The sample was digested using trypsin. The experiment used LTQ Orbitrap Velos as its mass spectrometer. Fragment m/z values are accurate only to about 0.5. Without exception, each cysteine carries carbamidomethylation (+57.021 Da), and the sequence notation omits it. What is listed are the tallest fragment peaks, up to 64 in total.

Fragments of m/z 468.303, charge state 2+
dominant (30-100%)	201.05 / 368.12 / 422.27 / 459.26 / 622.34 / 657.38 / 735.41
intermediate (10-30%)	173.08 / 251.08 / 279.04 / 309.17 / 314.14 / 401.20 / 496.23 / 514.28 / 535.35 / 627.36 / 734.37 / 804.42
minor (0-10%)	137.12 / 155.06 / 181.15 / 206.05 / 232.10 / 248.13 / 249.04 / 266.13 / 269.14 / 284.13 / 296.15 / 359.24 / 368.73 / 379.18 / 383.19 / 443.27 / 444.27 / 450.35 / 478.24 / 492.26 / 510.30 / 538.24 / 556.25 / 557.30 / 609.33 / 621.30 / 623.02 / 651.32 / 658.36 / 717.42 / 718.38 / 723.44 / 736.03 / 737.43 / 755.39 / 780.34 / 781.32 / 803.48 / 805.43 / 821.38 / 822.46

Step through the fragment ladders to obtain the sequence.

The precursor, m/z 468.303 with charge state 2+, has neutral mass 934.591 Da.

y ions read from the C-terminal end; the starting point is water plus a proton (19.018):
y? 181.15: +162.13 = a gap of unknown composition
y? 309.17: +128.02 = K/Q
y? 422.27: +113.10 = L/I
y? 535.35: +113.08 = L/I
y? 622.34: +86.99 = S
y? 735.41: +113.07 = L/I
What is left from the last y ion to MH+: 200.19 = a gap consistent with A + E, or L/I + S, or T + V

b ions in order from the N-terminus, measured from a proton (1.007):
b2 201.05: +200.04 = a gap consistent with A + E, or L/I + S, or T + V
b3 314.14: +113.09 = L/I
b4 401.20: +87.06 = S
b5 514.28: +113.08 = L/I
b6 627.36: +113.08 = L/I
b7 755.39: +128.03 = K/Q
What is left from the last b ion to MH+ less water: 162.20 = a gap of unknown composition

These singly charged ions give only part of the sequence: [200.04 Da]LSLL(K/Q)[162.13 Da]. L stands for leucine or isoleucine, which have the same mass.

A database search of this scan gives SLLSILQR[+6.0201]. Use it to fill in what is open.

Gap 200.04 -> SL (200.116)
Gap 162.13 -> R[+6.0201] (162.121)
The whole peptide comes to 934.591 Da, against 934.591 measured.

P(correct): 0.99
Annotated peaks:
173.08: a2
181.15: y1
201.05: b2
296.15: b3-H2O
309.17: y2
314.14: b3
368.12: y6²⁺
383.19: b4-H2O
401.20: b4
422.27: y3
459.26: prec-H2O²⁺
496.23: b5-H2O
514.28: b5
535.35: y4
609.33: b6-H2O
622.34: y5
627.36: b6
717.42: y6-H2O
718.38: y6-NH3
735.41: y6
737.43: b7-H2O
755.39: b7